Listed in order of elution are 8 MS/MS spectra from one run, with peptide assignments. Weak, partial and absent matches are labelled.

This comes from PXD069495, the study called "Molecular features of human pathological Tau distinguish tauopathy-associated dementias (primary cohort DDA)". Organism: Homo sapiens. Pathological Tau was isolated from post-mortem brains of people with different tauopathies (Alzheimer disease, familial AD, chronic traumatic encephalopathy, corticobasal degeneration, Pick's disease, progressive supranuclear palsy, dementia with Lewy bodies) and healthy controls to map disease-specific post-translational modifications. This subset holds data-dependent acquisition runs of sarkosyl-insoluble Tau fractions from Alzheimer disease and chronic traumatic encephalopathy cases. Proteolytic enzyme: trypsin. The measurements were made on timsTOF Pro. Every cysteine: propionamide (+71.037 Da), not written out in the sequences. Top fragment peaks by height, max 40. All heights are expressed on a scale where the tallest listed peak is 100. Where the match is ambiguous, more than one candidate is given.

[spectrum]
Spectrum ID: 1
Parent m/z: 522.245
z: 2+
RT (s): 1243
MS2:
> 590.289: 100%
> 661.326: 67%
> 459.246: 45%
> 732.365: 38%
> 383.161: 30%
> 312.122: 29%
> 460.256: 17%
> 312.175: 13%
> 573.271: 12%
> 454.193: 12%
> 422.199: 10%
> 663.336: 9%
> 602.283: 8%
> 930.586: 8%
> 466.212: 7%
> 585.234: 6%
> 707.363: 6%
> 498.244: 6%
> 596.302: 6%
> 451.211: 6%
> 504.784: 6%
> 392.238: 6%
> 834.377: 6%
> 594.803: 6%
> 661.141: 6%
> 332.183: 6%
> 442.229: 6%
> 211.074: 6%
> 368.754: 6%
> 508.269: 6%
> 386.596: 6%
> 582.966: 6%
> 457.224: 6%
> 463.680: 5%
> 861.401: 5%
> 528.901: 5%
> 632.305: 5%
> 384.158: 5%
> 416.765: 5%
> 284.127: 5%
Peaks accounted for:
- a3, 284.127
- b3, 312.122
- b4, 383.161
- y7-18^2, 422.199
- y5, 661.326
- y6, 732.365
- y7, 861.401
Top candidate: [-17.0265]-QAEADRSQR
Reliability: tentative

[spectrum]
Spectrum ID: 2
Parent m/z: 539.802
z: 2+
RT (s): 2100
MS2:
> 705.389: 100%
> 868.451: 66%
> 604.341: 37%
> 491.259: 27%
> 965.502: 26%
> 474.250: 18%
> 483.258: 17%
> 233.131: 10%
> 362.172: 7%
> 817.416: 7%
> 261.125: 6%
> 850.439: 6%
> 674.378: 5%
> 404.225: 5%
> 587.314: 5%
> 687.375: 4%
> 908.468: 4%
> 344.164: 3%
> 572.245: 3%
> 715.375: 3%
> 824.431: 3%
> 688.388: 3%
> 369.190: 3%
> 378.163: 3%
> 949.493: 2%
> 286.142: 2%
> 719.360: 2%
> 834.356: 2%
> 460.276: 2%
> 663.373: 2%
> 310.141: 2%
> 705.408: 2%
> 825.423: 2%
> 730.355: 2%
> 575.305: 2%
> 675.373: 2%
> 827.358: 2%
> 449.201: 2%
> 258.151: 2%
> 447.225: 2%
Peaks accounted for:
- internal-PY, 261.125
- internal-PYT, 362.172
- y3, 404.225
- y8-18^2, 474.250
- y8^2, 483.258
- y4, 491.259
- y5-17, 587.314
- y5, 604.341
- b6, 675.373
- y6-18, 687.375
- y6, 705.389
- y7-18, 850.439
- y7, 868.451
- y8, 965.502
Top candidate: IPYTLSQTR
Reliability: confident

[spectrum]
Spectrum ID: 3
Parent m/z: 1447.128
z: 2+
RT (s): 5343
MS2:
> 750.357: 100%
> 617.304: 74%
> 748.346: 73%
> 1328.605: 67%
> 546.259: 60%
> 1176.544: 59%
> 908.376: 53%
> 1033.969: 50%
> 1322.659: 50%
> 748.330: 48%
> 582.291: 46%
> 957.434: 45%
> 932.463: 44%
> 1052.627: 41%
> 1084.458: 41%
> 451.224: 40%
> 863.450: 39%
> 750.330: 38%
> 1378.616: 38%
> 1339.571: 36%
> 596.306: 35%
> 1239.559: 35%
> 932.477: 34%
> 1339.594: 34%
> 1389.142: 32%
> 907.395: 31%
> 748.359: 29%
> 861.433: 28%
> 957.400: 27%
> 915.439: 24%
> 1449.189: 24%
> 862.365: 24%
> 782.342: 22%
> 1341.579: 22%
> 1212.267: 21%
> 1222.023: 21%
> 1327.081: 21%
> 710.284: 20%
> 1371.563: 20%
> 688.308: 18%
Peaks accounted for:
- b4, 451.224
- y4, 546.259
- y5, 617.304
- y6, 748.346
- y7, 861.433
- b9-18, 908.376
- y8-17, 915.439
- y8, 932.463
- y10, 1176.544
- y22^2, 1222.023
- y24^2, 1327.081
- y11, 1339.594
Top candidate: [-17.0265]-QEPLGSDSEGVNCLAYDEAIMAQQDR
Reliability: fairly confident

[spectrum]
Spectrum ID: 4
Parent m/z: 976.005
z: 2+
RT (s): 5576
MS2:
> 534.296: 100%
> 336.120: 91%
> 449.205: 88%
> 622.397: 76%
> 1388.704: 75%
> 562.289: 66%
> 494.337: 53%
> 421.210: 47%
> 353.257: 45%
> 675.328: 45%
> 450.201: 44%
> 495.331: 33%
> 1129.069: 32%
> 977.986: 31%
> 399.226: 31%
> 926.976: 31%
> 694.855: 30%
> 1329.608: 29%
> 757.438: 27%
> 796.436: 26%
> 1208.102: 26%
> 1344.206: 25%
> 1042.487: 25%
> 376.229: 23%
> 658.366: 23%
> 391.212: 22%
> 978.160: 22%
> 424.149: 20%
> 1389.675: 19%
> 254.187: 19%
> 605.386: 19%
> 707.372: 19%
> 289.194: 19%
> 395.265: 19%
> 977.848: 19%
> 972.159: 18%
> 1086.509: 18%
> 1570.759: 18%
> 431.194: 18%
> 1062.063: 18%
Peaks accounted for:
- b5, 494.337
- b6, 622.397
- b7, 796.436
- y10, 1042.487
- y12, 1329.608
- y14, 1570.759
Top candidate: VPALIQCLGMYDSSLAAK
Reliability: fairly confident

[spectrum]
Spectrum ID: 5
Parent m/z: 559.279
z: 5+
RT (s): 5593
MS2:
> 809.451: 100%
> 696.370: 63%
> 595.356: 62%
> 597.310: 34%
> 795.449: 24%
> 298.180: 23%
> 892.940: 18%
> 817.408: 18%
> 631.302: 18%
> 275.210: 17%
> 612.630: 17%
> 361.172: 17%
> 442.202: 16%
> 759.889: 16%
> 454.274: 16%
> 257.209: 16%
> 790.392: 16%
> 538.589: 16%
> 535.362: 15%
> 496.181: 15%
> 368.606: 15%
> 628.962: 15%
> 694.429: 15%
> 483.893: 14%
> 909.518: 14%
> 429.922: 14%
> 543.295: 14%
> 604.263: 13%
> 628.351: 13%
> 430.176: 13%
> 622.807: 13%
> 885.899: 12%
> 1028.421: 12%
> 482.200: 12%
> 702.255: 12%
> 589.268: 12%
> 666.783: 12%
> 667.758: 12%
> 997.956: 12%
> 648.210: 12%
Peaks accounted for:
- y2, 275.210
- b5^2, 298.180
- internal-HDNE, 496.181
- y4, 535.362
- b5, 595.356
- y15^3, 628.962
- b6, 694.429
- y13^2, 790.392
- b7, 809.451
- b15^2, 892.940
Top candidate: LVRPEVDVMCTAFHDNEETFLKK
Reliability: fairly confident

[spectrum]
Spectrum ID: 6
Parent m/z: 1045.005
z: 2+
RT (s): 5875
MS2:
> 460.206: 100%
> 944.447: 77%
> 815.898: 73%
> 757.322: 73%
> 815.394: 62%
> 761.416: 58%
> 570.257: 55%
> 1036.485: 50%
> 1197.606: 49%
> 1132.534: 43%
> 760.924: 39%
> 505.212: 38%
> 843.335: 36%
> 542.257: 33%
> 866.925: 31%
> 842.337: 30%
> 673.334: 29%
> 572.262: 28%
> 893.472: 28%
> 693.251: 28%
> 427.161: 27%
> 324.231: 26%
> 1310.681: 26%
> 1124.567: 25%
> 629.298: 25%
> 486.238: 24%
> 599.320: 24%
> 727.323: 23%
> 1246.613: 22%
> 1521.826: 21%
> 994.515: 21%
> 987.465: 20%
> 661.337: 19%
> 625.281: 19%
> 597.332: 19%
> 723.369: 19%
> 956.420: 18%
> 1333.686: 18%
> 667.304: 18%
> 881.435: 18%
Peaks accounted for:
- b5, 460.206
- y5, 673.334
- b8-18, 723.369
- y13^2, 815.394
- y13^2+i, 815.898
- parent-17^2, 1036.485
Top candidate: TAADTPAIM[+15.9949]NWDLFFTMK
Reliability: tentative

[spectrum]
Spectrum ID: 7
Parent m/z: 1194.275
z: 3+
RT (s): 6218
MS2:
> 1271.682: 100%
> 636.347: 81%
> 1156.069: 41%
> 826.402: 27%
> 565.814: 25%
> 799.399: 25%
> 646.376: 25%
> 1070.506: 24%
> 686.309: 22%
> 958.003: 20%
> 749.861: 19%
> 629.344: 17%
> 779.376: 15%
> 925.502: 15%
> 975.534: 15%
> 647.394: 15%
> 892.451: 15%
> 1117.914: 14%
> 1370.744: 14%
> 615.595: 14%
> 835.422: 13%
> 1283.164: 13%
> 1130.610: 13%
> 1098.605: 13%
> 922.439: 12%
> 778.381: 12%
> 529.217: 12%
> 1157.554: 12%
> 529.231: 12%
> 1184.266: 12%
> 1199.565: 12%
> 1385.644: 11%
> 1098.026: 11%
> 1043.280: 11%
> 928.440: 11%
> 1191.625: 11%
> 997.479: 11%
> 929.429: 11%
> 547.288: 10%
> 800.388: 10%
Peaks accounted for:
- y6-17, 629.344
- y12^2, 636.347
- y6, 646.376
- b7, 686.309
- b8, 799.399
- b9, 928.440
- y9, 975.534
- b11, 1070.506
- y21^2, 1098.605
- y22^2, 1191.625
- b12, 1199.565
- y12, 1271.682
- y24-17^2, 1283.164
- y13, 1370.744
- b13, 1385.644
Top candidate: LGGDNTQLEAAEWLGLLGDEQVPQAESILDALSK
Reliability: fairly confident

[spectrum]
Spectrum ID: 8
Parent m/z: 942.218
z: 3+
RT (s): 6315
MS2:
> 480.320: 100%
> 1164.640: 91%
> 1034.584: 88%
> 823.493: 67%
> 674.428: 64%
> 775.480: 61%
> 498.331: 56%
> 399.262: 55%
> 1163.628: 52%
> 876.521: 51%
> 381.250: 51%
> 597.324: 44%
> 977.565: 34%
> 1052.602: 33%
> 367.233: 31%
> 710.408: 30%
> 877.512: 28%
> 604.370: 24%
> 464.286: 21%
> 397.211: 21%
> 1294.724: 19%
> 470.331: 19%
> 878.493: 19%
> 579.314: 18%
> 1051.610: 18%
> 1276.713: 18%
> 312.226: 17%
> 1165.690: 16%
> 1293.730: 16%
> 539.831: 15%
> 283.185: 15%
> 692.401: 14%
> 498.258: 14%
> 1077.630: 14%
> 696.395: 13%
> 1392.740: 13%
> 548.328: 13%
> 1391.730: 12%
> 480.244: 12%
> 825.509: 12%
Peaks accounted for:
- b3, 312.226
- b4-18, 381.250
- internal-VPAE, 397.211
- b4, 399.262
- y4, 464.286
- a5, 470.331
- b5-18, 480.320
- internal-PAEVT, 498.258
- b5, 498.331
- internal-PAEVTV, 597.324
- y6, 674.428
- y7, 775.480
- y8, 876.521
- y9, 977.565
- y10, 1034.584
- y11, 1163.628
- y12, 1276.713
- y13, 1391.730
- y13+i, 1392.740
Top candidate: VVLSVPAEVTVILLDIEGTTTPIAFVK
Reliability: fairly confident